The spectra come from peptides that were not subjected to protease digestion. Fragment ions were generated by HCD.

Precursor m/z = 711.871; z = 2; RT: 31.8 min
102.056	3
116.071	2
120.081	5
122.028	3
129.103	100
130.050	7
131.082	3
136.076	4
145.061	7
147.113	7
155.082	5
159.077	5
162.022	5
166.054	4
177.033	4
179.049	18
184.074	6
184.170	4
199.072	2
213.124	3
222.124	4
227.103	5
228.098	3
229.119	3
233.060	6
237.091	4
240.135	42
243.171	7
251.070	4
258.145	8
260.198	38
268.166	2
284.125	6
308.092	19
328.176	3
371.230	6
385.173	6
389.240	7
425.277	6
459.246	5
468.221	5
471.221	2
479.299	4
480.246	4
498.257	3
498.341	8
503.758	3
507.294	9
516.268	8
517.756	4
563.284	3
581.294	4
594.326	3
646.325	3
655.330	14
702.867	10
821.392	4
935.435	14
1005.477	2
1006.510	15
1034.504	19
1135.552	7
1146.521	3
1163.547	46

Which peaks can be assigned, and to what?
102.056 imm(E), 120.081 imm(F), 131.082 a2, 159.077 b2, 228.098 b3-H2O, 243.171 y2-NH3, 260.198 y2, 328.176 internal GRN, 371.230 y3-H2O, 389.240 y3, 468.221 b9^2, 517.756 b10^2, 646.325 b12^2, 702.867 precursor-H2O^2, 821.392 b8, 935.435 b9, 1006.510 a10, 1034.504 b10, 1135.552 a11, 1146.521 b11-NH3, 1163.547 b11

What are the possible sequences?
ASSTGRNFNVEKI
ID confidence: firm

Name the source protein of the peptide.
Major urinary protein 11 (Mup11, P04938), residues 22 to 34; it is shared, with other genes numbering 13.

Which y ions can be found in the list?
y2 and y3.

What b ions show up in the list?
b2, b8, b9, b10, b11 and b12.

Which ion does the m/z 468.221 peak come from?
The m/z 468.221 peak is b9^2, meaning the first 9 residues (ASSTGRNFN), charge 2+.